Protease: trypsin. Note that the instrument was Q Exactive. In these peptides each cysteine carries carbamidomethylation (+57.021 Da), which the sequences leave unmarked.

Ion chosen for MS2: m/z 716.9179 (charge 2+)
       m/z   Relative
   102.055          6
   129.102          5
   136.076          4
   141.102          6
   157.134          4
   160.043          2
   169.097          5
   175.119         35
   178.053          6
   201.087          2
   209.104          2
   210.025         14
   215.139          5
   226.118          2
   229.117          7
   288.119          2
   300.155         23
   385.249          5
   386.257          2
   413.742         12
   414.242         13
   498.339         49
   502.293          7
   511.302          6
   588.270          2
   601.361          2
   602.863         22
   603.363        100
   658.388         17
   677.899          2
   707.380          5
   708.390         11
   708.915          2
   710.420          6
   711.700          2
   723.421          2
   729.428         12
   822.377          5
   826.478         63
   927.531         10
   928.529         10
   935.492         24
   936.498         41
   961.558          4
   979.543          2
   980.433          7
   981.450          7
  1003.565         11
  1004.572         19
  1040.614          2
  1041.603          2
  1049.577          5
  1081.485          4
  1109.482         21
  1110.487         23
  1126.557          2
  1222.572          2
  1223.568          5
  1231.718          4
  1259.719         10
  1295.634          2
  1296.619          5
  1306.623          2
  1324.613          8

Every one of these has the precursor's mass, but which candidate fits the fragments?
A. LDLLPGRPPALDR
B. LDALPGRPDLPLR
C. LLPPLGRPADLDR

Option: B; peptide: LDALPGRPDLPLR.

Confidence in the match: 0.99
Peaks accounted for:
498.34 y4+
175.12 y1+
935.49 b9+
300.16 b3+
602.86 y11++
1003.57 y9-NH3+
229.12 b2+
502.29 y9-NH3++
710.42 y6+
385.25 y3+
723.42 b7+
Likely also present: GSTADRYASAELTPAGVEVVR/3 at m/z 717.03, with b6+ 588.27, y6+ 658.39, y7+ 729.43, b8+ 822.38, y8+ 826.48, y9+ 927.53, y10+ 1040.61, b11+ 1109.48, b12+ 1222.57